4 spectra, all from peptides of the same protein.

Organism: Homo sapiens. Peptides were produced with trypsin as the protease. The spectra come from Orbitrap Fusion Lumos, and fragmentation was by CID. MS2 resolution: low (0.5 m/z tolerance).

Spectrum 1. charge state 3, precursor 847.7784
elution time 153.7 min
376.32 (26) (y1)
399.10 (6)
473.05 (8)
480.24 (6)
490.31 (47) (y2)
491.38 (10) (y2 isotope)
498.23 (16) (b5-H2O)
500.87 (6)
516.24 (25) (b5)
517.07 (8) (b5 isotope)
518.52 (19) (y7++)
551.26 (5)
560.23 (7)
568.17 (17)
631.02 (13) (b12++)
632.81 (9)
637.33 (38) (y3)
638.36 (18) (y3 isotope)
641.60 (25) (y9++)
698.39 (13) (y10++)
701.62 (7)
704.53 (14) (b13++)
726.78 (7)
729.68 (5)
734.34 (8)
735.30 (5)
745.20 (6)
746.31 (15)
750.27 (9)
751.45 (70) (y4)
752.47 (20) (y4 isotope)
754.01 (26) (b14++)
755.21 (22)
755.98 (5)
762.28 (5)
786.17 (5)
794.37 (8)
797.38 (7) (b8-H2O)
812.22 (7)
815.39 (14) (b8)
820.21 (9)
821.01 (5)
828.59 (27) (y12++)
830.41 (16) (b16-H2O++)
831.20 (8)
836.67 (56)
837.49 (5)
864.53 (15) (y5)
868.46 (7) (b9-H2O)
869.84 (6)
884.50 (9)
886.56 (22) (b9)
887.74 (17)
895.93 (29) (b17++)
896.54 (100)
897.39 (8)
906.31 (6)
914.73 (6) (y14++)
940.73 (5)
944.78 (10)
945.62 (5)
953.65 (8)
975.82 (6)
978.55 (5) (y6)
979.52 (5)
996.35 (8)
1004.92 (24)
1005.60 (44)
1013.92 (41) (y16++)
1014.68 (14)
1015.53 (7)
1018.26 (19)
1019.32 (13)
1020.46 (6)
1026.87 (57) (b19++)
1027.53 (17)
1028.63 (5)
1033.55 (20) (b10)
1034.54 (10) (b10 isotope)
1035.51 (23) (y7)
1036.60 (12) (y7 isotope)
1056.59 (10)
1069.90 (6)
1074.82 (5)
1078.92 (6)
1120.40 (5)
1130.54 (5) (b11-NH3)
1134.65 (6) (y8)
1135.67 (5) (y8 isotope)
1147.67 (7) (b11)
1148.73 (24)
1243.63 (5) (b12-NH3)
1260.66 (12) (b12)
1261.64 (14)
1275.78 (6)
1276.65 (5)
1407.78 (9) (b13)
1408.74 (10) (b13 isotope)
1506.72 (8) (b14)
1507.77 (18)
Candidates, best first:
1. VEGTEPTTAFNLFVGNLNFNK[TMT6plex]	0.99

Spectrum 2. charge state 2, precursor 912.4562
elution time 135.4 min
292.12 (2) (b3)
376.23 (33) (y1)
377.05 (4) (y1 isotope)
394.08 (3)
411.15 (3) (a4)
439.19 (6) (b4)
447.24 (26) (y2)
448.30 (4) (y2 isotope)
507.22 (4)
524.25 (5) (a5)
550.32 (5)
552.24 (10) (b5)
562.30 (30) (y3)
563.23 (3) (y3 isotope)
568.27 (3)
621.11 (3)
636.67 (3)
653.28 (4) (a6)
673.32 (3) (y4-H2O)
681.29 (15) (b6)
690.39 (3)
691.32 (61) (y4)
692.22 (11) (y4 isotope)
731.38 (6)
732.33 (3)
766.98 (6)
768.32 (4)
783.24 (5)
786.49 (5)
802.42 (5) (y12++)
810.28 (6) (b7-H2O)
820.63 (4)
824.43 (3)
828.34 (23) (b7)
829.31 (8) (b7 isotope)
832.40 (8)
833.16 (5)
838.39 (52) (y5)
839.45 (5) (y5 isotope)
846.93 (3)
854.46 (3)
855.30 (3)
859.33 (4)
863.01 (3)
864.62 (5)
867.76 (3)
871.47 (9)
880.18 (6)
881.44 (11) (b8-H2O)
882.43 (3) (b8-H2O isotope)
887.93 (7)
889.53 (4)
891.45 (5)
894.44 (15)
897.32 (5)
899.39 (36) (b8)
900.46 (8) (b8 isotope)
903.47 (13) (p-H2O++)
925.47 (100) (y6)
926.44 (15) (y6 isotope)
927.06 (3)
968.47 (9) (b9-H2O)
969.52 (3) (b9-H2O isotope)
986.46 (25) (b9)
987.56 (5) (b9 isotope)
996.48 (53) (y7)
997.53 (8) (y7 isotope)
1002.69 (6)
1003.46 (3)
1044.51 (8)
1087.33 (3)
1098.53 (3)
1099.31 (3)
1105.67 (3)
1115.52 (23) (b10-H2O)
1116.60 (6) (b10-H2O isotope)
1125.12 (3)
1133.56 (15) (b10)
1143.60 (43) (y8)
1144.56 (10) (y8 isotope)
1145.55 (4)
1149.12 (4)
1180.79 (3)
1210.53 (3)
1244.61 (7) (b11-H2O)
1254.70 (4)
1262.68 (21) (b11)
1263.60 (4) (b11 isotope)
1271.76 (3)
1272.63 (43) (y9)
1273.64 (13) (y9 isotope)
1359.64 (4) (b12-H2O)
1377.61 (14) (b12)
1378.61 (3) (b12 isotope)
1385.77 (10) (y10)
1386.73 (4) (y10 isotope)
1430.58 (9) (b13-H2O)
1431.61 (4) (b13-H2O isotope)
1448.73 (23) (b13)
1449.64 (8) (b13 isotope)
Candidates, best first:
1. GYAFIEFASFEDAK[TMT6plex]	0.99

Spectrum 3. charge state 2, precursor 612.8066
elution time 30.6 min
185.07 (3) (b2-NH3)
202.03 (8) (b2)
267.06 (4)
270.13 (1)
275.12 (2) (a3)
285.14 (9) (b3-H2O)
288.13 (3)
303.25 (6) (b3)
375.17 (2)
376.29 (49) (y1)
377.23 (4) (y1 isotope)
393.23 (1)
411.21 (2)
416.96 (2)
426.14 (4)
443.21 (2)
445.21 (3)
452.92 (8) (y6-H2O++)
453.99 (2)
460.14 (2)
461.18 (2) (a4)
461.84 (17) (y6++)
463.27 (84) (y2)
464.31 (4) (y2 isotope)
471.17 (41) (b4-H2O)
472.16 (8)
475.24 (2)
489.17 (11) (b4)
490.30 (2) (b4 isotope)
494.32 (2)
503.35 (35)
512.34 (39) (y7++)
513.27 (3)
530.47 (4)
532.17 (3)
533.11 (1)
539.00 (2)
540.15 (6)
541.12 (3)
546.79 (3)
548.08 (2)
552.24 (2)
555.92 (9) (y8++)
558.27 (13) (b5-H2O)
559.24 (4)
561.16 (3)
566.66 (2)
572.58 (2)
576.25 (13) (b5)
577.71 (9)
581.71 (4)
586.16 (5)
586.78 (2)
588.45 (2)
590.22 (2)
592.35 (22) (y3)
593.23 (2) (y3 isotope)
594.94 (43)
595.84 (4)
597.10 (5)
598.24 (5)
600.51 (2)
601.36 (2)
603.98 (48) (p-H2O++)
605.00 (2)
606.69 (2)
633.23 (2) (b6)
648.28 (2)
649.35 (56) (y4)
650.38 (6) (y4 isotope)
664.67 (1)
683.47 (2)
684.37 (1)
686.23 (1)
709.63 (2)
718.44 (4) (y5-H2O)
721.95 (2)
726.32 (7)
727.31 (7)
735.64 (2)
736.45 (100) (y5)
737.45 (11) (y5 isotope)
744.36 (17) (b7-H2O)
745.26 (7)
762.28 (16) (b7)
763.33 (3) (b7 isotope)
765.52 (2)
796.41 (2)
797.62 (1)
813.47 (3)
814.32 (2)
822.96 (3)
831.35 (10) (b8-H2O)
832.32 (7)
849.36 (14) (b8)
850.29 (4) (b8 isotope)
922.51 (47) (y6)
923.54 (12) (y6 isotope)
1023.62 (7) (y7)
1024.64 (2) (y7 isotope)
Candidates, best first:
1. NSTWSGESK[TMT6plex]	0.99

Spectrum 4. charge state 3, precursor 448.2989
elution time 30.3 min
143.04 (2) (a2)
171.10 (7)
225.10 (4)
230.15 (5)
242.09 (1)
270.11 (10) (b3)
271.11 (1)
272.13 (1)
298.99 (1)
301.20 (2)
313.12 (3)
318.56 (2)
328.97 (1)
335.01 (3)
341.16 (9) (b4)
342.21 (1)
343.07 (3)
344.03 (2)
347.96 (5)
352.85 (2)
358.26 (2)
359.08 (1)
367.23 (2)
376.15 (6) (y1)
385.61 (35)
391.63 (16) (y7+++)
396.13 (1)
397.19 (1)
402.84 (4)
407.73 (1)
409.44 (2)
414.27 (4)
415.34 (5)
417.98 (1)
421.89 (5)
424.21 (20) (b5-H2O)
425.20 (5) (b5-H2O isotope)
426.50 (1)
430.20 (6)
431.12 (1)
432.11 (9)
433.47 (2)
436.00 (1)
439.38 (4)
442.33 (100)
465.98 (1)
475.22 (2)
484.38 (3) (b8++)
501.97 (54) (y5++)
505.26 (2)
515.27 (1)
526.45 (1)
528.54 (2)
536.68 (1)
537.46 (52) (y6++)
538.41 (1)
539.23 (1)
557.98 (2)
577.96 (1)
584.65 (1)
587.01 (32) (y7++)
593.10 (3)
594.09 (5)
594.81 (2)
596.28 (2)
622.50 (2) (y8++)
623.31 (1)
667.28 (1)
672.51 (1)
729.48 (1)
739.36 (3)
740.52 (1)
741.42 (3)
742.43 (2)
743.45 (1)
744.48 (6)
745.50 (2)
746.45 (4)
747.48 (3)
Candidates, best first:
1. VAVATPAK[TMT6plex]K[TMT6plex]	0.99

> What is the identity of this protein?
Nucleolin (NCL, P19338).

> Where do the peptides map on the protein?
VAVATPAKK (72-80), VEGTEPTTAFNLFVGNLNFNK (298-318), NSTWSGESK (478-486), GYAFIEFASFEDAK (524-537).

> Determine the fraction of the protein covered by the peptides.
They cover 53 of 710 residues (7%).